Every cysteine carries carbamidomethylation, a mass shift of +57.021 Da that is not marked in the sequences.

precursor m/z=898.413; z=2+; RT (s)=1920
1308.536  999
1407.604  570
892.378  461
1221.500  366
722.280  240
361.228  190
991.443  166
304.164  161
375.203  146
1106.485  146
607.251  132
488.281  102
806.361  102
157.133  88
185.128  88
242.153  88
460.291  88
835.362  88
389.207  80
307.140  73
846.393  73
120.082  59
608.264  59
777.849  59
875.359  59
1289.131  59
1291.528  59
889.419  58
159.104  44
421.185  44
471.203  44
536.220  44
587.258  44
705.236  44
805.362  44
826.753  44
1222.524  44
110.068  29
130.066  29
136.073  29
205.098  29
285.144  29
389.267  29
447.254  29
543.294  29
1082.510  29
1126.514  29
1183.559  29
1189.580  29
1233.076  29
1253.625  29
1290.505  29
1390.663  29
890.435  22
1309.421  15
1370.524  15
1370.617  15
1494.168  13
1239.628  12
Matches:
#1 AIGFVSDDVGLDADNCK, very strong, 99%
Mods: only the fixed ones
Calculated mass: 1794.8094 Da
Intensity explained: 77%
Bonds covered: 14 of 16
Fragment ions:
- 120.082: imm F
- 157.133: a2
- 185.128: b2
- 205.098: internal-GF
- 242.153: b3
- 304.164: internal-GFV
- 307.140: y2
- 421.185: y3
- 460.291: a5
- 488.281: b5
- 536.220: y4
- 607.251: y5
- 722.280: y6
- 777.849: y14^2+
- 805.362: b8
- 806.361: y15^2+
- 835.362: y7
- 875.359: y8-17
- 889.419: precursor-18^2+
- 892.378: y8
- 991.443: y9
- 1106.485: y10
- 1189.580: b12
- 1221.500: y11
- 1290.505: y12-18
- 1291.528: y12-17
- 1308.536: y12
- 1407.604: y13

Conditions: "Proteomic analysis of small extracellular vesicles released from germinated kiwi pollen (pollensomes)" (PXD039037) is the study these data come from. Biological source: Actinidia chinensis. Extracellular vesicles (pollensomes) were isolated from the medium of kiwi pollen germinated in vitro and profiled by proteomics. The aim was to characterise the vesicle proteome and its markers such as ALIX homolog. Experimental condition: material: extracellular vesicles from pollen; treatment: germinated pollen; medium: germination medium (10% sucrose, boric acid, calcium nitrate). Digestion of the proteins employed trypsin. The instrument was TripleTOF 6600.